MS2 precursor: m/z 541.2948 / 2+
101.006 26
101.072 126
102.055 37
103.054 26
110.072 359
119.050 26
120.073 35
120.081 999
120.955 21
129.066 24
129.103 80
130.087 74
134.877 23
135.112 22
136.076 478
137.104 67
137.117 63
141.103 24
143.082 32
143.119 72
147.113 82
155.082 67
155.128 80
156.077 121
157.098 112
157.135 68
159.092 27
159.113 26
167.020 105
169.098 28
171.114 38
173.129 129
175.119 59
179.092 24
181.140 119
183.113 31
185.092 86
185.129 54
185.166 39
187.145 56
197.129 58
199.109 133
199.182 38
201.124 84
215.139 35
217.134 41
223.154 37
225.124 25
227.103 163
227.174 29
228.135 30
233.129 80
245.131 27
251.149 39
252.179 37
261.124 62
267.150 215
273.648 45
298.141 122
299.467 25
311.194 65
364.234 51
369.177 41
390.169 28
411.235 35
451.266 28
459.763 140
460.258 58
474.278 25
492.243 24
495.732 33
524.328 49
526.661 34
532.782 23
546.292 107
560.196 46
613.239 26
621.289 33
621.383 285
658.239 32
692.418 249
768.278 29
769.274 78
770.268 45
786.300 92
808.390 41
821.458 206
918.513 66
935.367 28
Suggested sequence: YPEAPPFVR[+6.0201] [almost certain]
Chemical formula: C46[13C]6H74N12O13; Calculated mass: 1080.5700 Da; Precursor error: +4.7 ppm; Matched intensity: 42%; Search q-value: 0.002; From protein: Ubiquitin-conjugating enzyme E2 variant 1 (UBE2V1, Q13404); Observed mass: 1080.575 Da
Ions assigned: 102.055 (imm. E) | 120.081 (imm. F) | 136.076 (imm. Y) | 181.140 (y1+) | 233.129 (a2+) | 261.124 (b2+) | 298.141 (internal PEA) | 311.194 (y5++) | 390.169 (b3+) | 411.235 (y7++) | 459.763 (y8++) | 492.243 (internal PEAPP) | 524.328 (y4+) | 532.782 (parent-NH3++) | 621.383 (y5+) | 692.418 (y6+) | 821.458 (y7+) | 918.513 (y8+)

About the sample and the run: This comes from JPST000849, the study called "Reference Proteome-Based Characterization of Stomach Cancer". Sample organism: Homo sapiens. Sample details: strain: SNU-16; material: cells; health: stomach cancer; fraction: fraction 6. Protein digestion was performed with trypsin. Mass spectrometer Q Exactive, fragmentation HCD.